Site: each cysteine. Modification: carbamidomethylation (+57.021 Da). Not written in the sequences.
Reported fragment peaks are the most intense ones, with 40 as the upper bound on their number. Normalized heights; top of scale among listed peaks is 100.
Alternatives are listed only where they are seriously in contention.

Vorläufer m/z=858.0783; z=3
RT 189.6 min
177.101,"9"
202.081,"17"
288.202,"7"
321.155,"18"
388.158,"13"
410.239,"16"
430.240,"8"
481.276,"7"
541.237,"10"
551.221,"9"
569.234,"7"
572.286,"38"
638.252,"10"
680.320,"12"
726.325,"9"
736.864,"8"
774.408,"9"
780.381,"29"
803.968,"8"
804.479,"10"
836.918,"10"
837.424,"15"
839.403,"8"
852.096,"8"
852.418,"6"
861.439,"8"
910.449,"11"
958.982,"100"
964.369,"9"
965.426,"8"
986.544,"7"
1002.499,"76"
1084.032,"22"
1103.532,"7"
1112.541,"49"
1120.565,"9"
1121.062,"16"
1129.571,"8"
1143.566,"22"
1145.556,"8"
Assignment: SGGFGYSPFLSITDGNMPGTRPASR
Reliability: secure, 99%
Formula: C112H170N32O36S; Calculated mass: 2571.2176 Da; Error: -1.8 ppm; Matched intensity: 72%; Cleavages seen: 12 of 24; Protein match: Myeloid leukemia factor 2 (MLF2, Q15773); Location: 32-56; Observed mass: 2571.213 Da
What each peak is: 202.081 b3 | 388.158 b5-H2O | 430.240 y4 | 541.237 a6 | 551.221 b6-H2O | 569.234 b6 | 572.286 y11++ | 638.252 b7-H2O | 680.320 y13++ | 736.864 y14++ | 780.381 y15++ | 836.918 y16++ | 837.424 y16++ M+1 | 910.449 y17++ | 958.982 y18++ | 1002.499 y19++ | 1084.032 y20++ | 1103.532 y21-H2O++ | 1112.541 y21++ | 1143.566 y11

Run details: Taxon: Homo sapiens. The sample: material: glioblastoma cell line cells. Acquired with HCD fragmentation.